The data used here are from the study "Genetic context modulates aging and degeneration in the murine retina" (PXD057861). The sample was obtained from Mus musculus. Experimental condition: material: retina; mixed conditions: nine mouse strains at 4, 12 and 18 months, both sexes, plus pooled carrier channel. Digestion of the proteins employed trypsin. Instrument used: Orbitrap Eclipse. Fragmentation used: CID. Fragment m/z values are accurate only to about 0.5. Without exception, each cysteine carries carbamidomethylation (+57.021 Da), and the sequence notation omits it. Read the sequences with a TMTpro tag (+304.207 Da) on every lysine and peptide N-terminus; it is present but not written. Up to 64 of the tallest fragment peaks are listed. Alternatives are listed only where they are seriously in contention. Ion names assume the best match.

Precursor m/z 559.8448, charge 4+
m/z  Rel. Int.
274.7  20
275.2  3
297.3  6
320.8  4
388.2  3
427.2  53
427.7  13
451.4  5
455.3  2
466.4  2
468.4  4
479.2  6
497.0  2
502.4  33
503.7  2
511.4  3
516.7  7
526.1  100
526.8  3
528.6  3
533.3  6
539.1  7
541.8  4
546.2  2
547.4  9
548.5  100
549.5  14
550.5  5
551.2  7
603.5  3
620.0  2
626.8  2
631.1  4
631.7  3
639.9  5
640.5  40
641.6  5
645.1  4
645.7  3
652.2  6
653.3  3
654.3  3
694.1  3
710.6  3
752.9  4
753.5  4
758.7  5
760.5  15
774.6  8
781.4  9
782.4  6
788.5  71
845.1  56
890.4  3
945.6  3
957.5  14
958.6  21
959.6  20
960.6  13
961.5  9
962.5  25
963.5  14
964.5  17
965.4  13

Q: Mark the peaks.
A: 548.5 [y2+ +PK]; 274.7 [y2++]; 957.5 [y6+]; 479.2 [y6++]; 964.5 [b3+ +RKA]; 547.4 [b4++ +E]; 640.5 [b6++ +AD]; 427.2 [b6+++]; 752.9 [b8++ +PQ]; 502.4 [b8+++]; 788.5 [b9++ +A]; 526.1 [b9+++]; 845.1 [b10++ +I]; 549.5 [y2+ isotope]; 965.4 [b3+ isotope]

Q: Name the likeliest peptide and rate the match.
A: {"RKAEADPQAIPK": 0.95}

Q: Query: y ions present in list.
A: y2 and y6.

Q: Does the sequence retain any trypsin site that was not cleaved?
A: 2 in total, after R1 and K2.

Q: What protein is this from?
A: Methyl-CpG-binding protein 2 (Mecp2, Q9Z2D6), residues 255 to 266.